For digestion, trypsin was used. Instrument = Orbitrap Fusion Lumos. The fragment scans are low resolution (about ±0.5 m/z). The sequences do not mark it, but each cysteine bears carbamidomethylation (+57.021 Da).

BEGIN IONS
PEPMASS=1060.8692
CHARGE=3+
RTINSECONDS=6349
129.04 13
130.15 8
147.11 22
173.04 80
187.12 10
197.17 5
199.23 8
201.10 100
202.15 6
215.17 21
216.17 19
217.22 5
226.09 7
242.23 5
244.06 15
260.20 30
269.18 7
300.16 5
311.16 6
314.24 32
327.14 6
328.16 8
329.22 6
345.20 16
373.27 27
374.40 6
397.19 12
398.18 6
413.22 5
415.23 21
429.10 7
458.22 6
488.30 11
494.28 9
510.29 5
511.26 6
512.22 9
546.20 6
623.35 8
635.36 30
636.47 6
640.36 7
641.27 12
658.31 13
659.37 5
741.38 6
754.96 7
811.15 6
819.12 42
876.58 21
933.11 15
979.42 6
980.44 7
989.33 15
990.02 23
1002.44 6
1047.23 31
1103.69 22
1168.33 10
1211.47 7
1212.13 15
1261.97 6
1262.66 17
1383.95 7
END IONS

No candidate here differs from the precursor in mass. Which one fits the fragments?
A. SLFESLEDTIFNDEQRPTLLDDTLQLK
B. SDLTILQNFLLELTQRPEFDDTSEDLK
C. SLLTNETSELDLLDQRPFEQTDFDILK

Which one? C, SLLTNETSELDLLDQRPFEQTDFDILK.

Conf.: 99%
What each peak is:
129.04  y1-H2O
147.11  y1
173.04  a2
187.12  y3 2+
201.10  b2
242.23  y2-H2O
260.20  y2
314.24  b3
373.27  y3
374.40  y3 iso1
397.19  b4-H2O
415.23  b4
488.30  y4
511.26  b5-H2O
512.22  b5-NH3
635.36  y5
636.47  y5 iso1
640.36  b6-H2O
641.27  b6-NH3
658.31  b6
659.37  b6 iso1
741.38  b7-H2O
754.96  y12 2+
819.12  y13 2+
876.58  y14 2+
933.11  y15 2+
979.42  y8
990.02  y16 2+
1047.23  y17 2+
1103.69  y18 2+
1168.33  y19 2+
1211.47  y20 2+
1261.97  y21 2+
1383.95  y23 2+